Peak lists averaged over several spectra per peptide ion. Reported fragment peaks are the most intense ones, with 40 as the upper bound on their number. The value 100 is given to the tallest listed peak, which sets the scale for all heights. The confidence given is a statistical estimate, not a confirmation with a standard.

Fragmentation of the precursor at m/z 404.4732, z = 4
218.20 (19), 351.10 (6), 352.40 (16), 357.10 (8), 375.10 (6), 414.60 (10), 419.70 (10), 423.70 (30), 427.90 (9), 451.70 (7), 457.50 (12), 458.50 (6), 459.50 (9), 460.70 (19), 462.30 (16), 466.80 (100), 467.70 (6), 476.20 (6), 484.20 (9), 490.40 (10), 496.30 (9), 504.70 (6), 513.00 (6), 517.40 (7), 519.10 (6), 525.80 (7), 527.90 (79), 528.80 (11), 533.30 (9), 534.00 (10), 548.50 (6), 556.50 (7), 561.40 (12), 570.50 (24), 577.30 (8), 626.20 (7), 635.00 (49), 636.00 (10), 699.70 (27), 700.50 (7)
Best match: GRFTVHRITAEEAK
P(correct): 0.99
Molecular formula: C70H115N23O21
Residues whose order the peaks leave open: G1-T4, A13-K14
Ions assigned: b12 3+ 466.80 | y9 2+ 527.90 | b11 2+ 635.00 | b11 3+ 423.70 | b12 2+ 699.70 | b10 2+ 570.50 | y2 218.20 | b4 462.30 | y9 3+ 352.40 | b5 561.40 | y8 2+ 459.50 | b7 2+ 427.90 | b8 2+ 484.20 | b9 3+ 357.10 | y10 2+ 577.30 | y4 476.20

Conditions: Organism of origin: Schizosaccharomyces pombe. Ion dissociation was performed by CID. Fragment masses are of low resolution, good to about 0.5 m/z.